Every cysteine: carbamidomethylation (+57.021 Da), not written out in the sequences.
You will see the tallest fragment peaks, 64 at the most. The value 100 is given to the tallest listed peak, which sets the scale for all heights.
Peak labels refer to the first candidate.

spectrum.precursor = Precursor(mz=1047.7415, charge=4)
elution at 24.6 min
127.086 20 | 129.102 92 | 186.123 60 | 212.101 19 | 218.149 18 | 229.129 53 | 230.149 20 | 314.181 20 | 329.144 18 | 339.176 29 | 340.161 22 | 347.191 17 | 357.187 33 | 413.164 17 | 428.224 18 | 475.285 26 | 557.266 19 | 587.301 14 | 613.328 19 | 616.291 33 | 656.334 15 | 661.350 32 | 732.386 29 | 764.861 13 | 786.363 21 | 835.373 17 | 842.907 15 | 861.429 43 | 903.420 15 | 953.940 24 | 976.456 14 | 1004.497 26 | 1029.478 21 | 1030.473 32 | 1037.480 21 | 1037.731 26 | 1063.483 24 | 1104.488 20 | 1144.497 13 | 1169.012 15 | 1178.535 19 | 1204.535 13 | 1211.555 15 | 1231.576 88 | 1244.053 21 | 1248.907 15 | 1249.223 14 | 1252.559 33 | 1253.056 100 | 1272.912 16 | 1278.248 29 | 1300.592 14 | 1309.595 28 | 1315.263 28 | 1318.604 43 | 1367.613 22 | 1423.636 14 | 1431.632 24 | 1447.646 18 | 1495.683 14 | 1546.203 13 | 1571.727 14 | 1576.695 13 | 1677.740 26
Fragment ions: 129.10 y1-H2O+ | 212.10 b2-NH3+ | 218.15 y2+ | 229.13 b2+ | 230.15 internal TK | 329.14 internal QAE | 339.18 b3-H2O+ | 340.16 b3-NH3+ | 347.19 y3+ | 357.19 b3+ | 428.22 b4+ | 475.29 y4+ | 557.27 b5+ | 587.30 y5-NH3+ | 616.29 y12++ | 656.33 b6+ | 661.35 y6+ | 732.39 y7+ | 786.36 b14++ | 835.37 y24+++ | 842.91 b15++ | 861.43 y8+ | 903.42 y17++ | 953.94 y18++ | 976.46 y9+ | 1063.48 y10+ | 1231.58 y12+ | 1244.05 y24-NH3++ | 1252.56 y24++ | 1300.59 y13-H2O+ | 1318.60 y13+ | 1447.65 y14+ | 1571.73 b14+ | 1576.70 y15+ | 1677.74 y16+
Candidates, best first:
#1 (carb)-GKQAEVANQETKEDLPAENGETKTEESPASDEAGEKEAK, probability 0.98
Precursor error: +2.6 ppm | Intensity explained: 58% | Observed mass: 4186.937 Da

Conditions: This one is from Homo sapiens. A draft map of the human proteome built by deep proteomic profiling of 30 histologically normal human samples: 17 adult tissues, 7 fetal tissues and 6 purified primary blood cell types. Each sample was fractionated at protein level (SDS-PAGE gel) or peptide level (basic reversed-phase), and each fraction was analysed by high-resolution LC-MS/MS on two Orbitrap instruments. Conditions of this sample: clinical group: histologically normal; time: fetal; material: testis; extract: basic reversed-phase peptide fractionation; method: basic reversed-phase fractionation, LTQ Orbitrap Elite; fraction: 14. The proteins had been digested by trypsin. Fragmentation = HCD.